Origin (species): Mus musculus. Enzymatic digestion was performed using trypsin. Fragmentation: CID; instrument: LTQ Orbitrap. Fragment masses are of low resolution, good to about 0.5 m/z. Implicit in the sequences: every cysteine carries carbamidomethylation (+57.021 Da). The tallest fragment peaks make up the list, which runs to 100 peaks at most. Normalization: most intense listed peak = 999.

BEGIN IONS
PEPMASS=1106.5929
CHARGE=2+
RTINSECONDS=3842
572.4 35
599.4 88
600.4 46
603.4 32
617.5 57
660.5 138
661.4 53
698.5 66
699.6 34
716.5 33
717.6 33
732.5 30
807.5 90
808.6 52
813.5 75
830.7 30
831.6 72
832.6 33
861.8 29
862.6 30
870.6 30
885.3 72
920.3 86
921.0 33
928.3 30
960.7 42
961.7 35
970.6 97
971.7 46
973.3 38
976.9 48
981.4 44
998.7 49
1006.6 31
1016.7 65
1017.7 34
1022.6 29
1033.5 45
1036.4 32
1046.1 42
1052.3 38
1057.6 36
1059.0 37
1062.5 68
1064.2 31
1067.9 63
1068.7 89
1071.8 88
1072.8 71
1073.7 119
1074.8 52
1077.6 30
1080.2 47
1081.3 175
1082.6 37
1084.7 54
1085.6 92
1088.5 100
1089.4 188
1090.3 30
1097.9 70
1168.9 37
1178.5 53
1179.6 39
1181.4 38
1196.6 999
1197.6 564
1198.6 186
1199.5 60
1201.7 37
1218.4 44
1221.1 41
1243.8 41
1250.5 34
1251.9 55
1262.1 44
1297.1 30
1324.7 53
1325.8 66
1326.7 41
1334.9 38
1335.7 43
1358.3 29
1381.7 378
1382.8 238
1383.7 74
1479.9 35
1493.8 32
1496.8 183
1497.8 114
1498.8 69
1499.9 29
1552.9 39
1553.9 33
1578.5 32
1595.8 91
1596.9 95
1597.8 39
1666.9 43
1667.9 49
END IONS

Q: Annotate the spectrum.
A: 599.4: b6-H2O, 600.4: b6-H2O M+1, 617.5: b6, 660.5: y6, 661.4: y6 M+1, 698.5: b7-H2O, 699.6: b7-H2O M+1, 716.5: b7, 807.5: y7, 808.6: y7 M+1, 813.5: b8-H2O, 831.6: b8, 832.6: b8 M+1, 920.3: y17^2, 970.6: y8, 971.7: y8 M+1, 998.7: b10-H2O, 1016.7: b10, 1017.7: b10 M+1, 1085.6: a11, 1196.6: y10, 1197.6: y10 M+1, 1324.7: y11, 1381.7: y12, 1382.8: y12 M+1, 1496.8: y13, 1497.8: y13 M+1, 1552.9: b14, 1553.9: b14 M+1, 1595.8: y14, 1596.9: y14 M+1, 1666.9: y15, 1667.9: y15 M+1

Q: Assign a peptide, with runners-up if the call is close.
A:
- LFIATAVDGKPEYFPTISSR (high)

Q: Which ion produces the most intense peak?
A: m/z 1196.6 is assigned as y10, that is, the last 10 residues (PEYFPTISSR), charge 1+.